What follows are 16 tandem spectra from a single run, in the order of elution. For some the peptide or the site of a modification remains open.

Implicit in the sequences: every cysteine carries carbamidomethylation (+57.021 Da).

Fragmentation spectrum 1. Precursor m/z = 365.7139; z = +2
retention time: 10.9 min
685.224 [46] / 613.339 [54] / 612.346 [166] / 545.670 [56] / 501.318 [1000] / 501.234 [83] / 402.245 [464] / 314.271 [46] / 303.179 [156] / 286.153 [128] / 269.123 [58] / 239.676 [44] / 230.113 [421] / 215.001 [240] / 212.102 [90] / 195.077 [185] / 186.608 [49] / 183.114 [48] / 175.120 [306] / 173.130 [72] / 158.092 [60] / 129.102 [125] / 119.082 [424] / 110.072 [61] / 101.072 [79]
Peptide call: no confident match

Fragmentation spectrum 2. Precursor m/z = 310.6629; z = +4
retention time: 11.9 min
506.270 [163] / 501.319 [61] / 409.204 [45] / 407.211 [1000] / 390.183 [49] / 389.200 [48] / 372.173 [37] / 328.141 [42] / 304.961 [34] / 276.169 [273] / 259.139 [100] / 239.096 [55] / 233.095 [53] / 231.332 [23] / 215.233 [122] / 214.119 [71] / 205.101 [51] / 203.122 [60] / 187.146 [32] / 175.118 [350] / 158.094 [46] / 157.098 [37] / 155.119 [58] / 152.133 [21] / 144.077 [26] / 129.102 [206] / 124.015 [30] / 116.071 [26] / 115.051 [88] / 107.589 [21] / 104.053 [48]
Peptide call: not identified

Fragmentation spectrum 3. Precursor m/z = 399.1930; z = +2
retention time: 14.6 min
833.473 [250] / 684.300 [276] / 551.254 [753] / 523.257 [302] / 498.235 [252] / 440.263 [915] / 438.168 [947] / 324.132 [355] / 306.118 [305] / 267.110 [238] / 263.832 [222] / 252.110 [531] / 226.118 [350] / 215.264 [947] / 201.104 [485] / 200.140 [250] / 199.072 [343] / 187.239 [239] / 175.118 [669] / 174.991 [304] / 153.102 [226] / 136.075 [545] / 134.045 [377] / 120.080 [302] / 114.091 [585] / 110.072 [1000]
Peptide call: unassigned

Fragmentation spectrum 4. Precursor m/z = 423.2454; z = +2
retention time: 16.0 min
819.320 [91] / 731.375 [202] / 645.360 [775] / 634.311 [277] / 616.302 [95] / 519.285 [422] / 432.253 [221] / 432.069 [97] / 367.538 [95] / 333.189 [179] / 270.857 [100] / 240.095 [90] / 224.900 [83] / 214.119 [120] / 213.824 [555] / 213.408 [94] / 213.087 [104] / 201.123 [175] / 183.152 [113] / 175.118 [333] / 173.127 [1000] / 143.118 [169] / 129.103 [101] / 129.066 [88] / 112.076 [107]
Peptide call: none found

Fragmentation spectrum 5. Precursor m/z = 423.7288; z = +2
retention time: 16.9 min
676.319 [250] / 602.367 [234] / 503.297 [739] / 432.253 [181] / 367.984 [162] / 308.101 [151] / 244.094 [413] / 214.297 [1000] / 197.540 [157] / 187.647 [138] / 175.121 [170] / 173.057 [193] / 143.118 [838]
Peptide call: [+42.0106]-MAVASAVR [good] / GDAVTGAVR isolated at M+1 [speculative]
Modified residues: acetylation on the N-terminus; Molecular formula: C35H63N11O11S; Precursor mass error: +0.1 ppm; Order taken from the database: M1-A2, S5-V7
Labelled peaks for the leading candidate:
676.319 [250] = ? / 602.367 [234] = y6 / 503.297 [739] = y5 / 432.253 [181] = y4 / 367.984 [162] = ? / 308.101 [151] = ? / 244.094 [413] = ? / 214.297 [1000] = ? / 197.540 [157] = ? / 187.647 [138] = ? / 175.121 [170] = y1 / 173.057 [193] = ? / 143.118 [838] = ?

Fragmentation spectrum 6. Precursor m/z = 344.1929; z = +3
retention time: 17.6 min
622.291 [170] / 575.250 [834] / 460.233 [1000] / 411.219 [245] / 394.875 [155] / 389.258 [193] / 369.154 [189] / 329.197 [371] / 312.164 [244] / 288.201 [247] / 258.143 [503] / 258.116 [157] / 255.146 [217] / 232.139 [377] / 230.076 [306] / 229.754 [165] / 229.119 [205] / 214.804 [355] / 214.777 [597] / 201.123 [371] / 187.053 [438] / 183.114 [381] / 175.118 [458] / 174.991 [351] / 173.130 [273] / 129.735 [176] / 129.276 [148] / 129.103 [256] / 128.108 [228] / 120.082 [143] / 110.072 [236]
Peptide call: no peptide assigned

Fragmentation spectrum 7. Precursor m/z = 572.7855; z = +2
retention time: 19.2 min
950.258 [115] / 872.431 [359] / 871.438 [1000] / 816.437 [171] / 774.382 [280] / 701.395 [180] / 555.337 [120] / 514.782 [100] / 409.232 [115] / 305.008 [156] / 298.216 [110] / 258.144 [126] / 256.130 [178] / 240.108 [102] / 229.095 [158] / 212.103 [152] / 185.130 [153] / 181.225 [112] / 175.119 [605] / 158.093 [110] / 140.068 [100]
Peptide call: no peptide assigned

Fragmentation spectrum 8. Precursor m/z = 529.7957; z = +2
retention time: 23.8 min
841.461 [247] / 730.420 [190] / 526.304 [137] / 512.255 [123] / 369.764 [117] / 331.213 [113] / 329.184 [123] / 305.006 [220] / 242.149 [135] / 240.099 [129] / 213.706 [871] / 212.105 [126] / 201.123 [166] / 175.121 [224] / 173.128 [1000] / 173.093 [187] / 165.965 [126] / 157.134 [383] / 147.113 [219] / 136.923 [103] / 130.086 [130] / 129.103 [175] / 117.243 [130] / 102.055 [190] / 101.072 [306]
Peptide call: SLQLNEVQK [tentative]
Labelled peaks:
841.461 [247] = ? / 730.420 [190] = y6 / 526.304 [137] = ? / 512.255 [123] = ? / 369.764 [117] = ? / 331.213 [113] = ? / 329.184 [123] = b3 / 305.006 [220] = ? / 242.149 [135] = ? / 240.099 [129] = ? / 213.706 [871] = ? / 212.105 [126] = ? / 201.123 [166] = b2 / 175.121 [224] = ? / 173.128 [1000] = a2 / 173.093 [187] = ? / 165.965 [126] = ? / 157.134 [383] = ? / 147.113 [219] = y1 / 136.923 [103] = ? / 130.086 [130] = y1-NH3 / 129.103 [175] = y1-H2O / 117.243 [130] = ? / 102.055 [190] = immonium E / 101.072 [306] = immonium Q

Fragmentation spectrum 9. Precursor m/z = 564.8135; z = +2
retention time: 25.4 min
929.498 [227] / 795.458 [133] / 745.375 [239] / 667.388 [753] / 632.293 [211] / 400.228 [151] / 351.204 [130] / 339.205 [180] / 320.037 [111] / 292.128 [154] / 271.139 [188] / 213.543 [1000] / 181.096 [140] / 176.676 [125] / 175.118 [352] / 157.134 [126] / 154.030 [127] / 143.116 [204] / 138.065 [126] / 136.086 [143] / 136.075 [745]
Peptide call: no peptide assigned

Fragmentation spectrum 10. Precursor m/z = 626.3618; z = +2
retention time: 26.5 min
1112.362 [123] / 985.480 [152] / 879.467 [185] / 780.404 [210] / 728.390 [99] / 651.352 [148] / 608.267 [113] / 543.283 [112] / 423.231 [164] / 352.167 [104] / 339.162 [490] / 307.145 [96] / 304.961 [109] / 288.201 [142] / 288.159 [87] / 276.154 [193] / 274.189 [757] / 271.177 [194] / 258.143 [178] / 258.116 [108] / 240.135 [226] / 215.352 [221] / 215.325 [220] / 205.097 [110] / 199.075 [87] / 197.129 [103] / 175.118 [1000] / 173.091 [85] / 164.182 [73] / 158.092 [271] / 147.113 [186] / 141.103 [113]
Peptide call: ATEAAPPRIAVR [speculative]
Labelled peaks:
1112.362 [123] = ? / 985.480 [152] = ? / 879.467 [185] = ? / 780.404 [210] = ? / 728.390 [99] = ? / 651.352 [148] = ? / 608.267 [113] = ? / 543.283 [112] = ? / 423.231 [164] = ? / 352.167 [104] = ? / 339.162 [490] = ? / 307.145 [96] = ? / 304.961 [109] = ? / 288.201 [142] = ? / 288.159 [87] = ? / 276.154 [193] = ? / 274.189 [757] = y2 / 271.177 [194] = ? / 258.143 [178] = ? / 258.116 [108] = ? / 240.135 [226] = int AAP / 215.352 [221] = ? / 215.325 [220] = ? / 205.097 [110] = ? / 199.075 [87] = ? / 197.129 [103] = ? / 175.118 [1000] = y1 / 173.091 [85] = b2 / 164.182 [73] = ? / 158.092 [271] = y1-NH3 / 147.113 [186] = ? / 141.103 [113] = ?

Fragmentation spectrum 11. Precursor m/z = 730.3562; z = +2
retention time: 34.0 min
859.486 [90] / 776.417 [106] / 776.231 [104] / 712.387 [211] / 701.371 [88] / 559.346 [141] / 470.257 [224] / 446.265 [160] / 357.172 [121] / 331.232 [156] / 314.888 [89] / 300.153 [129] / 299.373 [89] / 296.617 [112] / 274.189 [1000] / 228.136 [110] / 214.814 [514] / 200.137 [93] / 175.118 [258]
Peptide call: unassigned

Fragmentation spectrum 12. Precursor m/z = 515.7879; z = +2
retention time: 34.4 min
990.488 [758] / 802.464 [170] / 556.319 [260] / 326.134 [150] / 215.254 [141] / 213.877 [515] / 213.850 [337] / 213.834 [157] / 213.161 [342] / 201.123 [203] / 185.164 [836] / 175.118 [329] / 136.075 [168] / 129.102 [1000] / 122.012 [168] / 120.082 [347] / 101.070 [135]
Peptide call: no confident match

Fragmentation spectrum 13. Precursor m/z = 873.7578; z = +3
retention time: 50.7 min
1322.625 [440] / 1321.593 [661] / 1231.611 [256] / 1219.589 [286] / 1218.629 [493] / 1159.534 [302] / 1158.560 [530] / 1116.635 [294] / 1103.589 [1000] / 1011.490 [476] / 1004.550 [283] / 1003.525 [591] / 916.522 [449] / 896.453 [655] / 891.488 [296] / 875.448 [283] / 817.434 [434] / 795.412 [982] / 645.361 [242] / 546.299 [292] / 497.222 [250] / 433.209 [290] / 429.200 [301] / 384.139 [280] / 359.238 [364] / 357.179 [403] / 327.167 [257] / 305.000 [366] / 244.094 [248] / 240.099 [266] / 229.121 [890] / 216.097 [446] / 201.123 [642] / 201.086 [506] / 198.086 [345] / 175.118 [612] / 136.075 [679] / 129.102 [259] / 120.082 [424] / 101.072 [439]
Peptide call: no reliable match

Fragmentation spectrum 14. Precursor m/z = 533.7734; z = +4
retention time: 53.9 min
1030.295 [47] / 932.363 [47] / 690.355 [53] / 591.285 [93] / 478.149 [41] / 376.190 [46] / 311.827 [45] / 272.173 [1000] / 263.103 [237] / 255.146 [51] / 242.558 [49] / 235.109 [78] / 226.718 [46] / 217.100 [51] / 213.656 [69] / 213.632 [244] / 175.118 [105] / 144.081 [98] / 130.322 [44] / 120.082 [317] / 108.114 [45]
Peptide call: not identified

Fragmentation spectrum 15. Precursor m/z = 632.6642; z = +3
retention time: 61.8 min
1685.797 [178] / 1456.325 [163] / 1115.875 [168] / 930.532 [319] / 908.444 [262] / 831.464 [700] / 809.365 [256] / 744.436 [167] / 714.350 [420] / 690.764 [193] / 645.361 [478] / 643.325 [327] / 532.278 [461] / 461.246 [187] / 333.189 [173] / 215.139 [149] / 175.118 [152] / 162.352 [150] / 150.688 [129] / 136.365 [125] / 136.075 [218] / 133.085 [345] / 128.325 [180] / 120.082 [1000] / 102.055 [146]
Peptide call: no confident match

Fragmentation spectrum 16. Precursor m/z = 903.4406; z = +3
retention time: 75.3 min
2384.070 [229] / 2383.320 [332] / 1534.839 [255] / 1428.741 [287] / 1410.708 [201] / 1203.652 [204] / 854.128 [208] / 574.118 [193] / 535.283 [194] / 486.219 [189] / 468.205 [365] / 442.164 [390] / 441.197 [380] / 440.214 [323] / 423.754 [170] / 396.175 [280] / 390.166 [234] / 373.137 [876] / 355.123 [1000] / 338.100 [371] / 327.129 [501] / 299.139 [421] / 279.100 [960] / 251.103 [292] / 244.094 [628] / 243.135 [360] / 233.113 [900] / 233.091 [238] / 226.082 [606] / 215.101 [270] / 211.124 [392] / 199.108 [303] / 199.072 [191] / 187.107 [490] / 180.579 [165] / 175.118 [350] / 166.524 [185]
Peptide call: no confident match

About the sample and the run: The sample material stems from Mycobacterium tuberculosis. Proteogenomic and multi-omics characterisation of Mycobacterium tuberculosis strain RUS_B0, a representative of the Beijing B0/W148 cluster, compared with reference strain H37Rv. Label-free proteomics of cultured cells was combined with genome and RNA-seq data to find expression differences, correct gene start sites and identify new genes; the H37Rv proteome came from a separate dataset. Sample details: material: cells; medium: Middlebrook 7H9 with OADC; extract: whole-cell lysate, in-gel trypsin digest. The proteins were cleaved with trypsin. Acquisition instrument: Q Exactive.